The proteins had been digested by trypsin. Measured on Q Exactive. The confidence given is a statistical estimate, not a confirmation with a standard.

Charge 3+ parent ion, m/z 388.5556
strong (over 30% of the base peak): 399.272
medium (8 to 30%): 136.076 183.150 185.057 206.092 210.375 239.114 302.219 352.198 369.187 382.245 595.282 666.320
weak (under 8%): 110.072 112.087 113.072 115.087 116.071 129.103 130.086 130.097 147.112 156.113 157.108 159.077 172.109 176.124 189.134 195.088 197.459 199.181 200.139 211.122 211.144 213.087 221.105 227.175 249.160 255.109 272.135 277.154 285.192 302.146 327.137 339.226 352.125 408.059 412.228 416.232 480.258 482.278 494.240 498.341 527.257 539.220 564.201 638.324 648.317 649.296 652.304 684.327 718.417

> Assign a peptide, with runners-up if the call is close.
THLQDAVPIR[+14.0157]
Estimated probability: 90%

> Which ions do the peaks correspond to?
189.13: y1 | 302.22: y2 | 399.27: y3 | 200.14: y3^2 | 498.34: y4 | 285.19: y5^2 | 239.11: b2 | 352.20: b3 | 480.26: b4 | 595.28: b5 | 666.32: b6 | 172.11: y1-17 | 382.25: y3-17 | 221.11: b2-18 | 648.32: b6-18 | 649.30: b6-17 | 211.12: a2 | 638.32: a6 | 183.15: internal PI-28 | 211.14: internal PI | 110.07: Imm-H

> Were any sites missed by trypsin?
There are none.